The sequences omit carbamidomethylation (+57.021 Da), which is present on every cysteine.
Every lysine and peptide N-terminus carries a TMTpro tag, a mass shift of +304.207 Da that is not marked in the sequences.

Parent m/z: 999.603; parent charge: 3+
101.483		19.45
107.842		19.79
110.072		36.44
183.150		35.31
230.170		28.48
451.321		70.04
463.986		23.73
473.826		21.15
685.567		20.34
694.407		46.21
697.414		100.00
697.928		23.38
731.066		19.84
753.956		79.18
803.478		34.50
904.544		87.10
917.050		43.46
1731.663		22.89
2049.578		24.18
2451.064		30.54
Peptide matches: {"EIKIEGDLVLGGLFPINEK": 0.90}
Modifications: only the fixed ones
Monoisotopic mass: 2995.7779 Da
Share of listed intensity explained: 54%
Cleavages seen: 6 of 18
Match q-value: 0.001
From protein: Metabotropic glutamate receptor 3 (Grm3, Q9QYS2)
Taxon: Mus musculus
Observed mass: 2995.787 Da
Residues whose order the peaks leave open: E1-D7, V9-G12, L13-F14, P15-I16, N17-E18
Ions assigned:
  697.414 b7(2+)
  904.544 y5
  753.956 b8(2+)
  451.321 y1
  694.407 y3
  917.050 b12(2+)

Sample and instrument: The sample analysed here came from Mus musculus. Conditions of this sample: material: medial prefrontal cortex. The digest was prepared with trypsin. Run on Orbitrap Fusion Lumos.